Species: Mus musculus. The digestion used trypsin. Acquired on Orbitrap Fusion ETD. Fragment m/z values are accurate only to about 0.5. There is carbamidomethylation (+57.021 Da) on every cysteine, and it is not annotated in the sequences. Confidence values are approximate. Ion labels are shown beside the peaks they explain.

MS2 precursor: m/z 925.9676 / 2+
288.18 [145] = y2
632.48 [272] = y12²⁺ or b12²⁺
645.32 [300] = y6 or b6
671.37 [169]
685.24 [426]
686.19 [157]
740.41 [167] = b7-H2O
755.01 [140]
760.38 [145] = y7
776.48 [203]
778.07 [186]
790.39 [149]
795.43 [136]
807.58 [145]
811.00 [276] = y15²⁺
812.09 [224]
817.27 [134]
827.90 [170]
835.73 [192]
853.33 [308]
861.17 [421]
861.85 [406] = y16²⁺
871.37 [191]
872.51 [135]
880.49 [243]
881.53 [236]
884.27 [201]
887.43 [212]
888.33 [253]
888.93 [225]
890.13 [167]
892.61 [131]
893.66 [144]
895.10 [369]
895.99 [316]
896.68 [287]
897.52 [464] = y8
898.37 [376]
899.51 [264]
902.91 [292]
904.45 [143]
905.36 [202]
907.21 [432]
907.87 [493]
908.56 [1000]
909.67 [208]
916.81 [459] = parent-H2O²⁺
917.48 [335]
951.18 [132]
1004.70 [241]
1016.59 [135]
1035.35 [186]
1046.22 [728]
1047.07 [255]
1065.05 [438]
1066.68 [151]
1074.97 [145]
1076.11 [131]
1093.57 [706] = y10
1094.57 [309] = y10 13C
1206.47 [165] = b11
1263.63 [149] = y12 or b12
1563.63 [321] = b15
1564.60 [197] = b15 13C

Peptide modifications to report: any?
No.

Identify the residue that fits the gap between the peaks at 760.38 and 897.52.
A residue mass of 137.06, that of histidine (H), matches the observed gap of 137.14.

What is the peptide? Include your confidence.
ETLEDGLPVHDGKGDIR
Confidence: 99%
Other contenders: none

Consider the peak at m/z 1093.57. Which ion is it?
The signal at m/z 1093.57 is annotated y10: the last 10 residues (PVHDGKGDIR), charge 1+.

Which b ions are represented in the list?
b11 and b15.

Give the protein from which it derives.
Heme oxygenase 2 (Hmox2, O70252), residues 246 to 262.